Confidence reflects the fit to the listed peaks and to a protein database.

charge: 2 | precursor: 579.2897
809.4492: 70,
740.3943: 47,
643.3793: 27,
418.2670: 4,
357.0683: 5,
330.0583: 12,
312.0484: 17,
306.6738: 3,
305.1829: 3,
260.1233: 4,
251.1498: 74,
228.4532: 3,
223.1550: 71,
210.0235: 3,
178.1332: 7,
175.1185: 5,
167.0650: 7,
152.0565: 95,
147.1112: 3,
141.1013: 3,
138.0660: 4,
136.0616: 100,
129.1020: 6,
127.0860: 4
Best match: HLPS[Phospho]PQLGTK (confidence 0.99)
Calculated mass: 1156.5642 Da
Explained intensity: 45%
Bonds covered: 5 of 9
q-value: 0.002
Organism: Homo sapiens
Precursor neutral mass: 1156.565 Da
Order not fixed by the main ion series: H1-L2, P3-S4, P5-Q6, G8-T9
Fragment ions:
809.4492: 70 (y8-H3PO4),
740.3943: 47 (none),
643.3793: 27 (y6),
418.2670: 4 (y4),
357.0683: 5 (none),
330.0583: 12 (none),
312.0484: 17 (none),
306.6738: 3 (none),
305.1829: 3 (y3),
260.1233: 4 (none),
251.1498: 74 (b2),
228.4532: 3 (none),
223.1550: 71 (a2),
210.0235: 3 (none),
178.1332: 7 (none),
175.1185: 5 (none),
167.0650: 7 (none),
152.0565: 95 (none),
147.1112: 3 (y1),
141.1013: 3 (none),
138.0660: 4 (none),
136.0616: 100 (none),
129.1020: 6 (y1-H2O),
127.0860: 4 (none)

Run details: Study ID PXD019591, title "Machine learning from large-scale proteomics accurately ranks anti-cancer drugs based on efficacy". The analysed material came from Homo sapiens. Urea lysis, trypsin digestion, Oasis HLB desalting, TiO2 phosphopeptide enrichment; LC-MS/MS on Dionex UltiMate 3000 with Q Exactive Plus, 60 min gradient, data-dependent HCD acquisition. Sample conditions: material: cancer cell line. Proteolysis: trypsin. The mass spectrometer was Q Exactive Plus.